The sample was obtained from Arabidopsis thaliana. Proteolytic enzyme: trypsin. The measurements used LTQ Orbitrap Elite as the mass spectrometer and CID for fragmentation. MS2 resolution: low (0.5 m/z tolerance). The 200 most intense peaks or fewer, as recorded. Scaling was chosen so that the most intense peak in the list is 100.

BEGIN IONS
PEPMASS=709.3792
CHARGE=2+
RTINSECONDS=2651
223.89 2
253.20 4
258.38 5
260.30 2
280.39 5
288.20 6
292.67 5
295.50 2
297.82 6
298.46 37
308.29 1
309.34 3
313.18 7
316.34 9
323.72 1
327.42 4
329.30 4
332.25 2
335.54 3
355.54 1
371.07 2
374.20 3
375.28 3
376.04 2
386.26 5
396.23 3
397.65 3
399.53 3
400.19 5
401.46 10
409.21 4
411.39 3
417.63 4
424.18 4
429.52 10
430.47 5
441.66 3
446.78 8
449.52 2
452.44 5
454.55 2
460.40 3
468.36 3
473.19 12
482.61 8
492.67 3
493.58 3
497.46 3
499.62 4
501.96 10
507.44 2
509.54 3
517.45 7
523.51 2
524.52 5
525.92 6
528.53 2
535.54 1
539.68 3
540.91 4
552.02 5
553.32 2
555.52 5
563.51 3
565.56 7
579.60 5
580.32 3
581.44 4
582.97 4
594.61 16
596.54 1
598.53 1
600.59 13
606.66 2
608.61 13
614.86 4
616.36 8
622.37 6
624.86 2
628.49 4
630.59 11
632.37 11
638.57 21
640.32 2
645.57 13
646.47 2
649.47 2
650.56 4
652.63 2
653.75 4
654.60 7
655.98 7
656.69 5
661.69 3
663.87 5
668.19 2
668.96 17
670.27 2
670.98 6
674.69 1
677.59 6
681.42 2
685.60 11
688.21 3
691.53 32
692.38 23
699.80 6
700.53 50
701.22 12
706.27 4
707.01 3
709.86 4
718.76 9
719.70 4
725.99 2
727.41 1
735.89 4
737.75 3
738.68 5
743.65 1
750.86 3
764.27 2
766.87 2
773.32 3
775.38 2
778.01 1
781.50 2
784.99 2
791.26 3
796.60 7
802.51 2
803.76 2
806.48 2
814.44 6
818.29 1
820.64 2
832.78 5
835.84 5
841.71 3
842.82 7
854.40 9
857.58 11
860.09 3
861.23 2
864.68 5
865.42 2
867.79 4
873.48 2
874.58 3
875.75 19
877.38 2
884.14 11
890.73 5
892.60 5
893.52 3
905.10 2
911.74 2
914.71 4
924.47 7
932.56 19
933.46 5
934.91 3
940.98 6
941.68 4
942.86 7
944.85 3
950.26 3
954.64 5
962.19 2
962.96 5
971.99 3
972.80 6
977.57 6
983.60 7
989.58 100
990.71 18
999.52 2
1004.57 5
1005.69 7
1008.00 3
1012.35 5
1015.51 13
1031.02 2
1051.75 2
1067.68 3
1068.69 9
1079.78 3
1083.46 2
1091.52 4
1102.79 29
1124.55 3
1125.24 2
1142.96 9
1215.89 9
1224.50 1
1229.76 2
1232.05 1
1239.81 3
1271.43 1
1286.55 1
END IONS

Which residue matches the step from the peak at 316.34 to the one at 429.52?
The residue matching the gap of 113.18 is leucine or isoleucine (L/I), residue mass 113.08.

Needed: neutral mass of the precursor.
The m/z less the proton mass (1.00728), all multiplied by 2, is 1416.744 Da.

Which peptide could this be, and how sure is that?
TTIIGGGDSVAAVEK [high]

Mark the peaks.
y5	517.45
y9	875.75
y10	932.56
y11	989.58
y12	1102.79
y13	1215.89
y13++	608.61
b3	316.34
b4	429.52
b7	600.59
b9	802.51
b13	1142.96
y7-H2O	685.60
y9-H2O	857.58
b3-H2O	298.46
b11-H2O	954.64
a4	401.46
precursor-H2O++	700.53
y10 M+1	933.46
y11 M+1	990.71

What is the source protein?
Phosphoglycerate kinase 1, chloroplastic (PGK1, Q9LD57), residues 427 to 441 (shared; other genes: 4).

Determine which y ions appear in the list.
y5, y9, y10, y11, y12 and y13.